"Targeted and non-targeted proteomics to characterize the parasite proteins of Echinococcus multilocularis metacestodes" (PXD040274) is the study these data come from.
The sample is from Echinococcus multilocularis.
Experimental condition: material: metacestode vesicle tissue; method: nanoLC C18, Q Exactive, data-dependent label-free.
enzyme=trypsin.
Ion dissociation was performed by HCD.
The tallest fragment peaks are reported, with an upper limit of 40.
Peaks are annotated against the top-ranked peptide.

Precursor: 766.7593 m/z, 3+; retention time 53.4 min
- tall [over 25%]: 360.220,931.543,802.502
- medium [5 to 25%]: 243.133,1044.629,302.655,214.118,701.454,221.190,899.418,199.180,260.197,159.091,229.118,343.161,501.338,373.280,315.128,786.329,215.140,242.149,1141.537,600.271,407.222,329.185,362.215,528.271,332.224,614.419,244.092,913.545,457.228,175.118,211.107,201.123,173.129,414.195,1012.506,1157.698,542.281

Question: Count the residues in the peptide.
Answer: It contains 20 residues.

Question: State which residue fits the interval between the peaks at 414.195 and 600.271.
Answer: Gap of 186.076 observed, consistent with residue mass 186.079 for tryptophan (W).

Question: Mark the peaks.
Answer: imm. W (159.091), internal SI-CO (173.129), internal SI (201.123), b2 (214.118), internal LE-CO (215.140), internal DL (229.118), internal IQ (242.149), internal LE (243.133), internal NE (244.092), y2 (260.197), internal NEA (315.128), b3 (343.161), y3 (373.280), b4 (414.195), y4 (501.338), b5 (600.271), y5 (614.419), y6 (701.454), b7 (786.329), y7 (802.502), b8 (899.418), y8-H2O (913.545), y8 (931.543), b9 (1012.506), y9 (1044.629), b10 (1141.537), y10 (1157.698)

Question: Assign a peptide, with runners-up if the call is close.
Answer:
1) VNEAWADLLELIETSIQLLK 99%

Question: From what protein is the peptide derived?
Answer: Spectrin beta chain (EmuJ_000849000, A0A068YF82), residues 1780 to 1799.

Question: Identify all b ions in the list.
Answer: b2, b3, b4, b5, b7, b8, b9 and b10.

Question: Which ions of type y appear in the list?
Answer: y2, y3, y4, y5, y6, y7, y8, y9 and y10.